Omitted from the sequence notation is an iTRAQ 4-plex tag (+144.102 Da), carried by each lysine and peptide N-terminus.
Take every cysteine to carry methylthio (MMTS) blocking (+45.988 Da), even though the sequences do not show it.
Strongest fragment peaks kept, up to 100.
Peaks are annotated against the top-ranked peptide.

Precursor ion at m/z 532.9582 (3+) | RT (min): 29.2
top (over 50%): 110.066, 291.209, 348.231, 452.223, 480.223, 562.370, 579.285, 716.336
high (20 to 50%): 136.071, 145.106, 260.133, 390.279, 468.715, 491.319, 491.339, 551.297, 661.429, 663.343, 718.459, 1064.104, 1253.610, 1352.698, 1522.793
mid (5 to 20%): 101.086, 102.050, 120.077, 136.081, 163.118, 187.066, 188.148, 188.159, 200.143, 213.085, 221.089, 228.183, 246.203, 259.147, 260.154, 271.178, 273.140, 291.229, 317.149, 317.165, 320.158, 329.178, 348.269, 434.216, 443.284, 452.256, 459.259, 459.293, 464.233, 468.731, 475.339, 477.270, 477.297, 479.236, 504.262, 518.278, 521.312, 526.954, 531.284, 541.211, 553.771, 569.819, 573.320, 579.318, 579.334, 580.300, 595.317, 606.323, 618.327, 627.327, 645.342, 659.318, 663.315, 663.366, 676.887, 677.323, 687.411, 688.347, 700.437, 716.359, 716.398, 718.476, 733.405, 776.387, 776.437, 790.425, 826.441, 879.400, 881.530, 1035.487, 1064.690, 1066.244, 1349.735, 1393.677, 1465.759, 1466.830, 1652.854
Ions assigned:
452.223 → a3
579.285 → b4
291.209 → y1
480.223 → b3
562.370 → y4
390.279 → y2
718.459 → y6
491.339 → y3
260.133 → b1
661.429 → y5
468.715 → b7^2
881.530 → y7
1035.487 → b8
879.400 → b6
320.158 → int GYV
688.347 → a5
553.771 → b9^2
716.359 → b5
329.178 → int GVAT
526.954 → parent-H2O^3
700.437 → y6-H2O
Peptide matches:
* DGYVHYGVATVK, probability 0.99
Modifications: only the fixed ones
Error: -1.5 ppm
Neutral mass: 1595.853 Da
Stretches of unproven order: G2-Y3

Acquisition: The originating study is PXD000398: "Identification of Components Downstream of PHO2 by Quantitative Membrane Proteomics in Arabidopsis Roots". Source organism: Arabidopsis thaliana. Root membrane proteins were digested with trypsin, labelled with iTRAQ 4-plex and fractionated by SCX. LC-MS/MS ran on a Waters Q-TOF Premier (replicate 1) or an AB SCIEX TripleTOF 5600 (replicates 2 and 3). Sample conditions: material: root; fraction: SCX fraction 48. Digested with trypsin. Spectrometer: TripleTOF 5600.